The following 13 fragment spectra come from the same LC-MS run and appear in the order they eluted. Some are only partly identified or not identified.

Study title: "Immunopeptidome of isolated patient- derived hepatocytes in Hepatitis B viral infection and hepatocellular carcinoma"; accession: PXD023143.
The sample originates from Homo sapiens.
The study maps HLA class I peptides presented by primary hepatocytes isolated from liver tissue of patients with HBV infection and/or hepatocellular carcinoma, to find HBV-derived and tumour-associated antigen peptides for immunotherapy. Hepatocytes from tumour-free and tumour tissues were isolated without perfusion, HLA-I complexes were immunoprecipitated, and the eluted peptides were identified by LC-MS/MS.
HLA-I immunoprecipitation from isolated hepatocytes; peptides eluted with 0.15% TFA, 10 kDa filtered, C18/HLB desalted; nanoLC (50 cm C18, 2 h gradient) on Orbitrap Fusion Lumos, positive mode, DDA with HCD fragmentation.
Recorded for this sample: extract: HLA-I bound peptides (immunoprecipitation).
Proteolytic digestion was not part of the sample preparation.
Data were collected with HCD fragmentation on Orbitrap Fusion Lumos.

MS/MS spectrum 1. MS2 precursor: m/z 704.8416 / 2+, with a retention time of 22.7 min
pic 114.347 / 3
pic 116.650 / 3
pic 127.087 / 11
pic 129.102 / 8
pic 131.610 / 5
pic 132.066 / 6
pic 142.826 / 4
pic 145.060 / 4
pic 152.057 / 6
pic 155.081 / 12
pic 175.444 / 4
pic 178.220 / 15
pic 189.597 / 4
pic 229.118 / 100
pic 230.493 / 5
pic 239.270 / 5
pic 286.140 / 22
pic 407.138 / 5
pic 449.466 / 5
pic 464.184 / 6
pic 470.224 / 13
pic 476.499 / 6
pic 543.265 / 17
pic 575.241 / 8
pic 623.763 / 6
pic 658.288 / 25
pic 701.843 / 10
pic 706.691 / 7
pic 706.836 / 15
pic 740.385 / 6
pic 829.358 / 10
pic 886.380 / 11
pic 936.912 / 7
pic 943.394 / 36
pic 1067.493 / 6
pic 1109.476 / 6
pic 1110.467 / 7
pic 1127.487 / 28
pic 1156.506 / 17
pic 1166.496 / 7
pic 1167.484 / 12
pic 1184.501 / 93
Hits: unidentified
Precursor neutral mass: 1407.669 Da

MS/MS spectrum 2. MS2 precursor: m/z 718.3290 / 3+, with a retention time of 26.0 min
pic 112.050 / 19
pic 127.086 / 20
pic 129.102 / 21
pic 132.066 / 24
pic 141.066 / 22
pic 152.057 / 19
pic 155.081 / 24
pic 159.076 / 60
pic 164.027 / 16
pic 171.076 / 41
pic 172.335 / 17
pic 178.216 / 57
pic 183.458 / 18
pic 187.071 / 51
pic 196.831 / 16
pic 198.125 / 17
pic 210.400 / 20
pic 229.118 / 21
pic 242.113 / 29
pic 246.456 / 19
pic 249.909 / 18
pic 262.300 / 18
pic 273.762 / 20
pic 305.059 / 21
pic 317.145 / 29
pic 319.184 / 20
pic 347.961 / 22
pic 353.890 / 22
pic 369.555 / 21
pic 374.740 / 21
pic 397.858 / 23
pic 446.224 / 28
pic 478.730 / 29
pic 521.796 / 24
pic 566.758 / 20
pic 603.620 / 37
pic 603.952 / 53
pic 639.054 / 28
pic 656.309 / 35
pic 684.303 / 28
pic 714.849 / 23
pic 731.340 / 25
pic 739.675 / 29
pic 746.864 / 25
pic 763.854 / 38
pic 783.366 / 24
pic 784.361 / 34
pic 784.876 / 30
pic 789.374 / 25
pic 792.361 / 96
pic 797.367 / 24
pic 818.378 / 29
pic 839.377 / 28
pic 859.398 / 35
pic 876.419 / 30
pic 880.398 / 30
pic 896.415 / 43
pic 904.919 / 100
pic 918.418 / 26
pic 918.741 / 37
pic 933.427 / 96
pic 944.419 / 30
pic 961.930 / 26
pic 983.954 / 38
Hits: unassigned
Precursor neutral mass: 2151.965 Da

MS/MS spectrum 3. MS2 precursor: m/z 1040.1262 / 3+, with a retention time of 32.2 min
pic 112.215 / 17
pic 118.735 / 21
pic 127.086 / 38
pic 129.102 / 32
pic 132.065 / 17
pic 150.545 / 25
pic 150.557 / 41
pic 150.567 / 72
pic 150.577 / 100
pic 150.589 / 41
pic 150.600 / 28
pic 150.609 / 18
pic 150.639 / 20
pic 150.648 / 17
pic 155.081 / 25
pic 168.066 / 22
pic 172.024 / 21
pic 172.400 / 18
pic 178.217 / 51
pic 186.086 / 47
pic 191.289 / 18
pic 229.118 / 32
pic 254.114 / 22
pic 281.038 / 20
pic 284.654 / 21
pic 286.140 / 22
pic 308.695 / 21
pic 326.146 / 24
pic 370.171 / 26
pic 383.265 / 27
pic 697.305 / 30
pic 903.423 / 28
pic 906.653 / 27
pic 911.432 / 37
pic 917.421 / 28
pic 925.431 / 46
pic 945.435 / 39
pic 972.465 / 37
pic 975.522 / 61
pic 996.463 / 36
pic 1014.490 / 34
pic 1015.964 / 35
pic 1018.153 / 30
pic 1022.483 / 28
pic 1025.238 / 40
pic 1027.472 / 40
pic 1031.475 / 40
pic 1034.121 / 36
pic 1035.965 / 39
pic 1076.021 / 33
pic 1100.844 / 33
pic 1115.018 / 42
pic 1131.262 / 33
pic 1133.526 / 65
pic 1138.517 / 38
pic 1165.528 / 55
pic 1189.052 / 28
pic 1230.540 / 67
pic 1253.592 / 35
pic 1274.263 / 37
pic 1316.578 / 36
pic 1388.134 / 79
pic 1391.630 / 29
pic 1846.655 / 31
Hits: unknown
Precursor neutral mass: 3117.357 Da

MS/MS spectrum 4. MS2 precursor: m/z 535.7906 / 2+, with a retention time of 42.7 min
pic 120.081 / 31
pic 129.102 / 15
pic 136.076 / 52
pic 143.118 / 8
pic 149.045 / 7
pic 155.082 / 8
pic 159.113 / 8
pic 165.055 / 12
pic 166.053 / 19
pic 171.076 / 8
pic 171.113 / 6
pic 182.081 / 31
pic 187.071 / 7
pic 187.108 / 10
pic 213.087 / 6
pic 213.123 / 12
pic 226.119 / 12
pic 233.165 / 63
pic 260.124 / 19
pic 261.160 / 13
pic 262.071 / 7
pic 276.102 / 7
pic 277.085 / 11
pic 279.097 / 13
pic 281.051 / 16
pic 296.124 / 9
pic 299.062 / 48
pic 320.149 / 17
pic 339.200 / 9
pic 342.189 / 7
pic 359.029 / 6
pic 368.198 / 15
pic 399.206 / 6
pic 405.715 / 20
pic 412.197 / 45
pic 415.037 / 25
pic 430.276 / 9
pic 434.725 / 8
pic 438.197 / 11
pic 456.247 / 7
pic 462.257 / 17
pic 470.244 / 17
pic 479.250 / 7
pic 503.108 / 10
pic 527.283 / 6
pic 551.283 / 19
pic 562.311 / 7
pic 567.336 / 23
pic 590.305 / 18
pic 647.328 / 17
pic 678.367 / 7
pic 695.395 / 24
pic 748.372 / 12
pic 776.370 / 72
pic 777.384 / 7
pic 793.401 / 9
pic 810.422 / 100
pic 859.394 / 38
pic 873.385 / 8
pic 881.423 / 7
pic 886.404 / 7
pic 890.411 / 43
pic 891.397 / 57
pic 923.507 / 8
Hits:
1. FIDQHRAAL (99%)
Mods: none
Formula: C48H75N15O13
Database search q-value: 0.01
From protein: Apoptosis-associated speck-like protein containing a CARD (PYCARD, Q9ULZ3)
Precursor neutral mass: 1069.567 Da
Fragment matches:
* 120.081 = imm. F
* 233.165 = a2
* 261.160 = b2
* 399.206 = b6²⁺
* 405.715 = y7²⁺
* 430.276 = y4
* 434.725 = b7²⁺
* 462.257 = y8²⁺
* 470.244 = b8²⁺
* 527.283 = p-NH3²⁺
* 567.336 = y5
* 678.367 = y6-NH3
* 695.395 = y6
* 793.401 = y7-NH3
* 810.422 = y7
* 923.507 = y8
Probably co-isolated: GQRTFGENY, charge 2, m/z 536.25; its peaks: y1 182.081, y2 296.124, b3 342.189, b5 590.305, b6 647.328, b7 776.370, y7 886.404, b8 890.411

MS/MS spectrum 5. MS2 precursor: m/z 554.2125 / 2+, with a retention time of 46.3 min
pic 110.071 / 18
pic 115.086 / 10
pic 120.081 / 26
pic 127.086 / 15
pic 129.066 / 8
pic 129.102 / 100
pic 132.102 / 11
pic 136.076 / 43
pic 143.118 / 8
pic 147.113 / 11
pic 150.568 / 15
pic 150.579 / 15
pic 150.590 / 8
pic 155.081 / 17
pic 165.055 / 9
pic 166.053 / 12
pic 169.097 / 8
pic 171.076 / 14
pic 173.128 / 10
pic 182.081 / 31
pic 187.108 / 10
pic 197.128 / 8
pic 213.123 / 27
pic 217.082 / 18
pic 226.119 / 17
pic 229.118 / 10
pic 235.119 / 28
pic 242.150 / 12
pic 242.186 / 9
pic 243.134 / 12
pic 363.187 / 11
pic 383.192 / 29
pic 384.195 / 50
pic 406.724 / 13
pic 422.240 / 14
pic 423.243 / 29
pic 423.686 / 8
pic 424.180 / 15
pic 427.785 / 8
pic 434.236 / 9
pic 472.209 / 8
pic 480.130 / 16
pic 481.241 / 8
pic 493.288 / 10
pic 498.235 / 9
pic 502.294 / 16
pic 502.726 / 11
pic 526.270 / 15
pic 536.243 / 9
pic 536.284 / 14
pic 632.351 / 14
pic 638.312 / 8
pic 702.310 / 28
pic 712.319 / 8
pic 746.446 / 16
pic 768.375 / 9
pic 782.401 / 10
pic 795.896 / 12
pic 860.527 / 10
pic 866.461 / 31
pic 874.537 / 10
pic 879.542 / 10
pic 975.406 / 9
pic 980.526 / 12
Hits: no confident match
Precursor neutral mass: 1106.410 Da

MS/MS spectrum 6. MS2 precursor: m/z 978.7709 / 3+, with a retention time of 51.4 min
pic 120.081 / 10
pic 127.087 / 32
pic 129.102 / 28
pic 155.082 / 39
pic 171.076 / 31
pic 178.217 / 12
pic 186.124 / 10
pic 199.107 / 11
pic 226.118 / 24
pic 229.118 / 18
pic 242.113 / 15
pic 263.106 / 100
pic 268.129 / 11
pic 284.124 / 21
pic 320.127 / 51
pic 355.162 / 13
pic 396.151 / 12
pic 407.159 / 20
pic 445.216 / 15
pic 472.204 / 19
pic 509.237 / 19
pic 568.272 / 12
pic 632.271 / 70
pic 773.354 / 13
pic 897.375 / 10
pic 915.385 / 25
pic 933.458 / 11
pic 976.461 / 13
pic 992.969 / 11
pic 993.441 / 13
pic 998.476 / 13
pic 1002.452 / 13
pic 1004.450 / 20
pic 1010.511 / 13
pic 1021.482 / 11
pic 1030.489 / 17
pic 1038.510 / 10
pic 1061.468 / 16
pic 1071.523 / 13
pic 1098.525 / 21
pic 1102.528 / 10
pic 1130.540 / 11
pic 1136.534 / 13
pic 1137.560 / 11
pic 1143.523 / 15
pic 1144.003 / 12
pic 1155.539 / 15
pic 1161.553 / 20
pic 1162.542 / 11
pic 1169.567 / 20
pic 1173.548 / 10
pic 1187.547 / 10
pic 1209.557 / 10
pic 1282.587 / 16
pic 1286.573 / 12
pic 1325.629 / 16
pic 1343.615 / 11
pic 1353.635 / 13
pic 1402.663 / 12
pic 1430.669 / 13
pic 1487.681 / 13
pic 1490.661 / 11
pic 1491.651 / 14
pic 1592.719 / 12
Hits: not identified
Precursor neutral mass: 2933.291 Da

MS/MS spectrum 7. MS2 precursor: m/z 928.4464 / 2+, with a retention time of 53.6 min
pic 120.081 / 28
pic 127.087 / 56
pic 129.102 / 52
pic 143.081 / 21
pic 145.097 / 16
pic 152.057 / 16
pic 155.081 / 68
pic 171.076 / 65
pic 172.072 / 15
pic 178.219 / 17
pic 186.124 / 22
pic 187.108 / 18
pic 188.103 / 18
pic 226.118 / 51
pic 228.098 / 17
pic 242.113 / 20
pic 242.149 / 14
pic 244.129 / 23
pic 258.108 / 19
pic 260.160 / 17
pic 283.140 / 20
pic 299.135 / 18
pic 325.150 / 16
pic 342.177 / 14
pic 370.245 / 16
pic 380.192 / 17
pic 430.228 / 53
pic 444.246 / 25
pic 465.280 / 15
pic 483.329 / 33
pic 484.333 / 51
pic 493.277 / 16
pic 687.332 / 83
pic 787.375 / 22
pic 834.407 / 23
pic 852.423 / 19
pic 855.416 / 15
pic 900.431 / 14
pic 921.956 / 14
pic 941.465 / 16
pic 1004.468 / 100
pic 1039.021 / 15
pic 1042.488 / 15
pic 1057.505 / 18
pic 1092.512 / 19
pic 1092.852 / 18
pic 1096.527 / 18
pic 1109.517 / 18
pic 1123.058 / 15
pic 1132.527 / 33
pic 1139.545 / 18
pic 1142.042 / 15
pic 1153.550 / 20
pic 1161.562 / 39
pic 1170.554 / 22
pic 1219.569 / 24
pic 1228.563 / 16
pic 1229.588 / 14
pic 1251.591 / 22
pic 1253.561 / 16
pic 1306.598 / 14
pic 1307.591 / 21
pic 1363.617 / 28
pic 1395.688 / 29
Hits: no confident match
Precursor neutral mass: 1854.878 Da

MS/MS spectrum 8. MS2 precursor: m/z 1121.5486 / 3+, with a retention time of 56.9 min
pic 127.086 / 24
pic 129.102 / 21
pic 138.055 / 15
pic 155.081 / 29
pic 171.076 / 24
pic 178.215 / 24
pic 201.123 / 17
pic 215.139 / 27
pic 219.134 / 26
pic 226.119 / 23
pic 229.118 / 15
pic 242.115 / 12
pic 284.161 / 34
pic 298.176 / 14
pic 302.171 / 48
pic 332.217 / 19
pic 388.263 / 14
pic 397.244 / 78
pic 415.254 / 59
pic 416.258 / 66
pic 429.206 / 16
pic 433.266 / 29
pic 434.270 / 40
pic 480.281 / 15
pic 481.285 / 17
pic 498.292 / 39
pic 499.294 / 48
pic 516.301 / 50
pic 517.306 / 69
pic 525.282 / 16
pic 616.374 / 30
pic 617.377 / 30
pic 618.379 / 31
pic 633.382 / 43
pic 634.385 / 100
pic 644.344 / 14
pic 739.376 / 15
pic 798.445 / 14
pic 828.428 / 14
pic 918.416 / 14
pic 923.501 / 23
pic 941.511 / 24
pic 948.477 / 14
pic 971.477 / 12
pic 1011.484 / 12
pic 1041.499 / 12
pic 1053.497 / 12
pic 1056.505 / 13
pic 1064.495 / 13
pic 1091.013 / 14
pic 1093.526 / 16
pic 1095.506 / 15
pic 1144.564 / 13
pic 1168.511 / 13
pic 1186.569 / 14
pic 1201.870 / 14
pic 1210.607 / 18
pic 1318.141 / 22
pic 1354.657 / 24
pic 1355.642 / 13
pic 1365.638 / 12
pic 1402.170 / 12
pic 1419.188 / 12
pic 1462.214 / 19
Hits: unknown
Precursor neutral mass: 3361.624 Da

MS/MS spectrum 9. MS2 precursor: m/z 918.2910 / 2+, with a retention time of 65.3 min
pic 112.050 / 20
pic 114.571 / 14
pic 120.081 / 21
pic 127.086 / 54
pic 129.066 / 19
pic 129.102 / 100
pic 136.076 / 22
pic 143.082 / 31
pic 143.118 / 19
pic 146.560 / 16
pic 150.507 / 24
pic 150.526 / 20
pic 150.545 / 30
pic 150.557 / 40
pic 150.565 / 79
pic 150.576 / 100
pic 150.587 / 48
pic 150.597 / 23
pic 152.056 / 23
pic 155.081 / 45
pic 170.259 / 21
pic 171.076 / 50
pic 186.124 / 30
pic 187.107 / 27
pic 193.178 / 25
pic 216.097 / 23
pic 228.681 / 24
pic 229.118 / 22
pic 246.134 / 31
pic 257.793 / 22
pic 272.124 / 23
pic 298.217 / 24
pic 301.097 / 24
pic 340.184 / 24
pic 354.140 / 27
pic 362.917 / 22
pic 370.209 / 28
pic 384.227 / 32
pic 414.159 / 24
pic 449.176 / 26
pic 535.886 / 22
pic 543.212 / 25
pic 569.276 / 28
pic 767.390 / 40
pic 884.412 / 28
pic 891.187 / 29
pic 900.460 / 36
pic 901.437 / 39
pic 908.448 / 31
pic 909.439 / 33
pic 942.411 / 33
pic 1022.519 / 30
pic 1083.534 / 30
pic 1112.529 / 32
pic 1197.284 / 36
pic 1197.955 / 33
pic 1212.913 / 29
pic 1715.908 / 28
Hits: no confident match
Precursor neutral mass: 1834.567 Da

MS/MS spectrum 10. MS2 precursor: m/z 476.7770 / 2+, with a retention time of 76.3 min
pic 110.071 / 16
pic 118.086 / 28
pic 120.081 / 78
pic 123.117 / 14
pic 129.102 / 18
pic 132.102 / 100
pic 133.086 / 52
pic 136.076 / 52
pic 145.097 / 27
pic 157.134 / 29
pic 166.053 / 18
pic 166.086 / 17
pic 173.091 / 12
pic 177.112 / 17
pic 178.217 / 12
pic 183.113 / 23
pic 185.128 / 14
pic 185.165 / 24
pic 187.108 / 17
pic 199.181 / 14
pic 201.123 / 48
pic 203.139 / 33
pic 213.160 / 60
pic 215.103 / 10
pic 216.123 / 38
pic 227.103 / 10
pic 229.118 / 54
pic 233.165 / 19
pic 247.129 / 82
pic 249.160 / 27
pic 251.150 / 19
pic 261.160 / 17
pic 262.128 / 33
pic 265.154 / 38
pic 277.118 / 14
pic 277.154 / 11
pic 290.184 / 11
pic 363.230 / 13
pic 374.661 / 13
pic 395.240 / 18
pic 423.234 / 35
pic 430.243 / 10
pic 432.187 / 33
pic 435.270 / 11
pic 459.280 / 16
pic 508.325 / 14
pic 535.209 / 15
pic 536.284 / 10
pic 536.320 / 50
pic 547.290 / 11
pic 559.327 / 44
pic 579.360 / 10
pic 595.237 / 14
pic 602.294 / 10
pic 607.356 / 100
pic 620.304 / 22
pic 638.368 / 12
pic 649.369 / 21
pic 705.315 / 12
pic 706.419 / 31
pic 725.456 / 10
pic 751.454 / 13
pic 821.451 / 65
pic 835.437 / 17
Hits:
1. TALHLAVDL (95%)
Mods: none
Formula: C43H73N11O13
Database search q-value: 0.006
From protein: NF-kappa-B inhibitor alpha (NFKBIA, P25963)
Precursor neutral mass: 951.539 Da
Fragment matches:
* 110.071 = imm. H
* 132.102 = y1
* 145.097 = a2
* 173.091 = b2
* 229.118 = y2-H2O
* 247.129 = y2
* 395.240 = a4
* 423.234 = b4
* 435.270 = ALHL internal
* 508.325 = a5
* 536.320 = b5
* 579.360 = a6
* 607.356 = b6
* 649.369 = y6-H2O
* 706.419 = b7
* 821.451 = b8

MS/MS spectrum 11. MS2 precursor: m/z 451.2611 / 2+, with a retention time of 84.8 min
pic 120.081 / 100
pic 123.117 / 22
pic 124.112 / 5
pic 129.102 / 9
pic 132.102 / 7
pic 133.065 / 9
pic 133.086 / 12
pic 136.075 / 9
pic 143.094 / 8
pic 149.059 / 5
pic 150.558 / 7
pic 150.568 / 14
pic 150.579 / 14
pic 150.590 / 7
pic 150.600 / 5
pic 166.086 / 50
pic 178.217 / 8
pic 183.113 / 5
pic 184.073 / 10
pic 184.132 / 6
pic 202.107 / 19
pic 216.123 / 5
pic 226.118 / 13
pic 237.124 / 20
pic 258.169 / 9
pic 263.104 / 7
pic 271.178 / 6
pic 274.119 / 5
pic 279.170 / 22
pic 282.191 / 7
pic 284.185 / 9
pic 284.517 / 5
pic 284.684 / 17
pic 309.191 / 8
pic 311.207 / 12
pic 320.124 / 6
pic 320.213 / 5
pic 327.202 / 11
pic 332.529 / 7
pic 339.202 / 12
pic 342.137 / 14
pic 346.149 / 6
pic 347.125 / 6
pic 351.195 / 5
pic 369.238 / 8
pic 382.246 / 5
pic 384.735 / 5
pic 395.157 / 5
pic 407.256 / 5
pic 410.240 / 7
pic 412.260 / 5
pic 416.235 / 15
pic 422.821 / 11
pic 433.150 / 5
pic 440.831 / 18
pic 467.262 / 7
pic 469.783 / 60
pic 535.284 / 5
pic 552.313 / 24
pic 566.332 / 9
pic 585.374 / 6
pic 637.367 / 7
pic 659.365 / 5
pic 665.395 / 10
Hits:
1. QVVPAGLAF (50%)
2. VQPVQLAF (10%)
More than one peptide fits the precursor and some of the fragments.
Precursor neutral mass: 900.508 Da
Fragment matches (top candidate):
* 120.081 = imm. F
* 166.086 = y1
* 226.118 = PAG internal
* 237.124 = y2
* 309.191 = b3-H2O
* 327.202 = b3
* 339.202 = PAGL internal
* 410.240 = PAGLA internal
* 535.284 = b6-NH3
* 552.313 = b6
* 665.395 = b7

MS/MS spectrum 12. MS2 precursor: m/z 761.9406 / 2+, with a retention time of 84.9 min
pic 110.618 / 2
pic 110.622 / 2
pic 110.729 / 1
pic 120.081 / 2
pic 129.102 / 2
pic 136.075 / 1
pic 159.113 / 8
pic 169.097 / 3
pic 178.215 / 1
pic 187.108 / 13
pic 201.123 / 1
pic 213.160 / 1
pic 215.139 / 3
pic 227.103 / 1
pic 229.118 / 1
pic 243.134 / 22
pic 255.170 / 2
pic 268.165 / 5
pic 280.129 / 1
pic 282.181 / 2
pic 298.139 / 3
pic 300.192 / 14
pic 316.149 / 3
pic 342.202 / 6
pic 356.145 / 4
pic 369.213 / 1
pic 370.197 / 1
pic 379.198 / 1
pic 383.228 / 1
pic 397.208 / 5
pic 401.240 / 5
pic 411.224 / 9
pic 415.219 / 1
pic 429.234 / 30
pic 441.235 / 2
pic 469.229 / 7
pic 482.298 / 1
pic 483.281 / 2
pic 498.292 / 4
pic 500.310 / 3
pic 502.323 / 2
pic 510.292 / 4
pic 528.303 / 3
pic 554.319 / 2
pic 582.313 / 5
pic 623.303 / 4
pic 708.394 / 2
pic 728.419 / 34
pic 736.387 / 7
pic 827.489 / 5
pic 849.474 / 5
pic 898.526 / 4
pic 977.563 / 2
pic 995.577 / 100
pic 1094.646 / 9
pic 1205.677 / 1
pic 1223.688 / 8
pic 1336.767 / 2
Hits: none found
Precursor neutral mass: 1521.867 Da

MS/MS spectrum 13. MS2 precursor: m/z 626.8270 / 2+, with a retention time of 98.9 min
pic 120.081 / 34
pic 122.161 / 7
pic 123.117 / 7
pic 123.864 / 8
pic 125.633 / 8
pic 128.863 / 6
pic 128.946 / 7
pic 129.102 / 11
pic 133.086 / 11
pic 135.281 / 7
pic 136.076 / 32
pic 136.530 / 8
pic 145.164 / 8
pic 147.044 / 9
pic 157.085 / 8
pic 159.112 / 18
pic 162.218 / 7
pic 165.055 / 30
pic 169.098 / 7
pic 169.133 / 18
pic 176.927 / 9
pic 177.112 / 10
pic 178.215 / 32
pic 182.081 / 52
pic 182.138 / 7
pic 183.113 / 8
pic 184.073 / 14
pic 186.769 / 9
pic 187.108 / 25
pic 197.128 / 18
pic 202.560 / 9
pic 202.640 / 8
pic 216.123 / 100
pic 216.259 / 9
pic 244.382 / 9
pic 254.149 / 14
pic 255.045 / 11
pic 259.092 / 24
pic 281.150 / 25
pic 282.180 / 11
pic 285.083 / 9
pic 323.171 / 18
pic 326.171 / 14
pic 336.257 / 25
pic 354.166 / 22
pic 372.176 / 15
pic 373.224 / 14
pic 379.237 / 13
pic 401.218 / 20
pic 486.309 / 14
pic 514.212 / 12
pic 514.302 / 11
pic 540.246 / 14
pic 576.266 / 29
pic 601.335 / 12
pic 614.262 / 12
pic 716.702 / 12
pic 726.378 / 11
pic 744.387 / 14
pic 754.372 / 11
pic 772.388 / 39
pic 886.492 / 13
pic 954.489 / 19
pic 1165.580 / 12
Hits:
1. EEIFGPVLSVY (98%)
Mods: none
Formula: C60H89N11O18
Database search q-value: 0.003
From protein: Delta-1-pyrroline-5-carboxylate dehydrogenase, mitochondrial (ALDH4A1, P30038)
Precursor neutral mass: 1251.639 Da
Fragment matches:
* 120.081 = imm. F
* 136.076 = imm. Y
* 182.081 = y1
* 254.149 = GPV internal
* 259.092 = b2
* 281.150 = y2
* 354.166 = b3-H2O
* 372.176 = b3
* 401.218 = FGPV internal
* 576.266 = b5
* 744.387 = a7
* 754.372 = b7-H2O
* 772.388 = b7
* 954.489 = b9-H2O